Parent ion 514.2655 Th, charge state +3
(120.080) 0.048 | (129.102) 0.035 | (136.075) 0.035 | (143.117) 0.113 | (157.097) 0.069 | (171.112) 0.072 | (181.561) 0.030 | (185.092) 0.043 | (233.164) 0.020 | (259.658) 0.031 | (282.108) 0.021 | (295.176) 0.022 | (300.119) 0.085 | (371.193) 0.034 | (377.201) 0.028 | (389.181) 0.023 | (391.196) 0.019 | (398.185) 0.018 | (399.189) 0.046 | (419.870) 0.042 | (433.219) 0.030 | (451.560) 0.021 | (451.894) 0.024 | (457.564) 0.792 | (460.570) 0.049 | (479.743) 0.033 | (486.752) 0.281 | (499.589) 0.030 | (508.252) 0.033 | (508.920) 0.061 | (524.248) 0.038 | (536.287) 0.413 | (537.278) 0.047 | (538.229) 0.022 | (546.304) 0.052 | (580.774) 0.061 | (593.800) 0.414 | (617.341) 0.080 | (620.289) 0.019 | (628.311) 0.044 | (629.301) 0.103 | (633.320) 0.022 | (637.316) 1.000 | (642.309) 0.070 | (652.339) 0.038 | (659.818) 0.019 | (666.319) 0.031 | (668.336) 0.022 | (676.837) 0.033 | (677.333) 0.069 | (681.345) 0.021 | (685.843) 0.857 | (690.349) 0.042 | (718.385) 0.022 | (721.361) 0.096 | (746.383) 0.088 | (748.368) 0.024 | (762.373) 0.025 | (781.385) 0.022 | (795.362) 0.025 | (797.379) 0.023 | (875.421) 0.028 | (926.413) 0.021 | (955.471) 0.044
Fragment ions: VG-CO internal at 129.102, a2 at 143.117, VG internal at 157.097, b2 at 171.112, PS internal at 185.092, PSD-H2O internal at 282.108, PSD internal at 300.119, PSDV internal at 399.189, y14^3 at 457.564, y10^2 at 486.752, y11^2 at 536.287, y12^2 at 593.800, y13-H2O^2 at 628.311, y13^2 at 637.316, y14-H2O^2 at 676.837, y14-NH3^2 at 677.333, y14^2 at 685.843, y15^2 at 721.361, b10 at 797.379, y10-NH3 at 955.471
Shortlist:
* VAPSDVGGGGGRNREL: probable, 90%
PTMs: none
Calculated monoisotopic mass: 1539.7754 Da
Backbone bonds with an ion: 7 of 15
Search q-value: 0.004
Species: Homo sapiens
Observed mass: 1539.775 Da
Termini: one end was not made by the enzyme
Stretches of unproven order: G11-L16

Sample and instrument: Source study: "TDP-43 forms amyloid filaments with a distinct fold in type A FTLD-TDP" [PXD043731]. The sample material stems from Homo sapiens. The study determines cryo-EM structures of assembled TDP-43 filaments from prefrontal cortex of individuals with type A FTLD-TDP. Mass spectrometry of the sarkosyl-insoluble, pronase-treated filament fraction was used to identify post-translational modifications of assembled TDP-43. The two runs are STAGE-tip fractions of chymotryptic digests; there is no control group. Peptides were generated by digestion with chymotrypsin. Setup: Orbitrap Eclipse, HCD.